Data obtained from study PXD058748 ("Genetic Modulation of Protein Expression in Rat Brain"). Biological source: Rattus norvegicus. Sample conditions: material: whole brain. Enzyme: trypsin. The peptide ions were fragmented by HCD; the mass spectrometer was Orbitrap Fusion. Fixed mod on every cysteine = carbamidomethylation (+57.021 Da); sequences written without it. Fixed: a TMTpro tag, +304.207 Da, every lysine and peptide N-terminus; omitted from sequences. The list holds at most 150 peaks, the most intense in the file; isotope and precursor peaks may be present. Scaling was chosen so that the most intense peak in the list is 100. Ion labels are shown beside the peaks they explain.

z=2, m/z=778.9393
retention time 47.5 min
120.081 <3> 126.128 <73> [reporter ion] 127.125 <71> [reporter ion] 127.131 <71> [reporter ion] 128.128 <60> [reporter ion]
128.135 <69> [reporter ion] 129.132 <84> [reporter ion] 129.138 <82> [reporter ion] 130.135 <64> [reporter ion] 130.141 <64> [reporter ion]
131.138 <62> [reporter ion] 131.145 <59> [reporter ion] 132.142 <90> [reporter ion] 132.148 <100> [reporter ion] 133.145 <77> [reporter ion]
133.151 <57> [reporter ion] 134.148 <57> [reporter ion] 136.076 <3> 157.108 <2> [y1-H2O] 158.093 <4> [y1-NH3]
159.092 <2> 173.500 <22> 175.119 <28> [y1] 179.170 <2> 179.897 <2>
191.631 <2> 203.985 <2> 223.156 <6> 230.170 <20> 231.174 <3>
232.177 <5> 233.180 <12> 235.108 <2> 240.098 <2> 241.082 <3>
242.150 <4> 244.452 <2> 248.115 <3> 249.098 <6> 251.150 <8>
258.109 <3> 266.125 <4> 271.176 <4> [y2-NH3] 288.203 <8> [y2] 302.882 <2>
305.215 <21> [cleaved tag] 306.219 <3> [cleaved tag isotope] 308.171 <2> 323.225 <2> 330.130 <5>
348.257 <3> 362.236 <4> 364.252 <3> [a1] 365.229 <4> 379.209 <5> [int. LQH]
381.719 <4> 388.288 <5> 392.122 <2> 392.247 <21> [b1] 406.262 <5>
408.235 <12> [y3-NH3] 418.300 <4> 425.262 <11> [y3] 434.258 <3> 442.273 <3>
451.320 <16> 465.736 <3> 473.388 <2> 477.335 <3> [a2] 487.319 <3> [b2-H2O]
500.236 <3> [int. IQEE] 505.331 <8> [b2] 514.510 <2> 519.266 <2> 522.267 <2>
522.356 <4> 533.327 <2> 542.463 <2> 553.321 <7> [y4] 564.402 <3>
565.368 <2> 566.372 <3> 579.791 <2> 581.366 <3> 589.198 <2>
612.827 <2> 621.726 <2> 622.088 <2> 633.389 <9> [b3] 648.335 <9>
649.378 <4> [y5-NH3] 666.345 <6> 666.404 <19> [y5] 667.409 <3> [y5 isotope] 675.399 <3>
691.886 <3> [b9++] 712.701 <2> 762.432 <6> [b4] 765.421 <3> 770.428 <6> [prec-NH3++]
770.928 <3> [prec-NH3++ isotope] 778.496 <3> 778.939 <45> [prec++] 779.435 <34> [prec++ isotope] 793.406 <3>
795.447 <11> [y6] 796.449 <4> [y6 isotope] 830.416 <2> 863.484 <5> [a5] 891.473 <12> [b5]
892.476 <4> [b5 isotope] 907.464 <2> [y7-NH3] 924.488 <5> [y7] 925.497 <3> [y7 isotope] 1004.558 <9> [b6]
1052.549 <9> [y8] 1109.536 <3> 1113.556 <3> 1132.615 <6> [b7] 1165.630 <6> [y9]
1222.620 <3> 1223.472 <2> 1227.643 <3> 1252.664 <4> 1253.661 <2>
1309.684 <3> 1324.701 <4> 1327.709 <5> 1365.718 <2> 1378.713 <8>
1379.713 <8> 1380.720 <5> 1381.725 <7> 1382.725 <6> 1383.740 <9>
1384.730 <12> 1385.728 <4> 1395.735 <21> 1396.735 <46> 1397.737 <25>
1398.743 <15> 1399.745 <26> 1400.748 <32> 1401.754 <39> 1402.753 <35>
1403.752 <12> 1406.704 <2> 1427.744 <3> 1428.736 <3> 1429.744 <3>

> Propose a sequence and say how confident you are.
SIQEELQHLR [near certain]

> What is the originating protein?
Plectin (Plec, P30427), residues 1557 to 1566.

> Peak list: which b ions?
b1, b2, b3, b4, b5, b6, b7 and b9.

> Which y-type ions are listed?
y1, y2, y3, y4, y5, y6, y7, y8 and y9.